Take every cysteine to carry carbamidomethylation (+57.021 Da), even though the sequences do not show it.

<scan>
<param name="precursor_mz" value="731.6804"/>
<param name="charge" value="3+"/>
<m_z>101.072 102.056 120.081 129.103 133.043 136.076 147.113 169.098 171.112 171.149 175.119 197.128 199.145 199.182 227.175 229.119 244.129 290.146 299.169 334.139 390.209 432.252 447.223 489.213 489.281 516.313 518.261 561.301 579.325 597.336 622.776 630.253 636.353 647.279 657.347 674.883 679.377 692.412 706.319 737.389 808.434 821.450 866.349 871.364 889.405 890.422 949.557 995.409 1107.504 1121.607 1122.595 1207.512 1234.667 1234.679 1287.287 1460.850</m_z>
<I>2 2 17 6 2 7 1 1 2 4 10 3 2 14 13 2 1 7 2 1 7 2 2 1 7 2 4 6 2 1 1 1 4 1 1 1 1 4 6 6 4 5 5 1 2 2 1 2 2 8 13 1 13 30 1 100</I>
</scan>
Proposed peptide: IGEFLAEGSSSFCATFVGGTR (fairly confident, 90%)
Mods: only the fixed ones | Monoisotopic mass: 2192.0208 Da | Explained intensity: 17% | Bonds covered: 8 of 20 | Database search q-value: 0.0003 | Source protein: Probable eukaryotic initiation factor 4A (Tb09.160.3270, Q38F76) | Neutral mass: 2192.019 Da
Explained peaks:
  175.119 y1
  390.209 y4
  489.281 y5
  636.353 y6
  737.389 y7
  808.434 y8
  171.112 b2
  447.223 b4
  102.056 E immonium
  120.081 F immonium
  133.043 C(cam) immonium

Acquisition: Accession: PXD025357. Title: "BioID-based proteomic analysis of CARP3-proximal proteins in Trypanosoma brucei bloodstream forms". Derived from Trypanosoma brucei. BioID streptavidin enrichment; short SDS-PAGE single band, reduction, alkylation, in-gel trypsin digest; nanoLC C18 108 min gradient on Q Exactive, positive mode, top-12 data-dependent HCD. Sample conditions: material: cells; time: bloodstream form. Cleaved with trypsin. What were the spectra measured on? Q Exactive. Peaks come from MaxQuant's processed lists, in which most multiply charged fragments are given as 1+.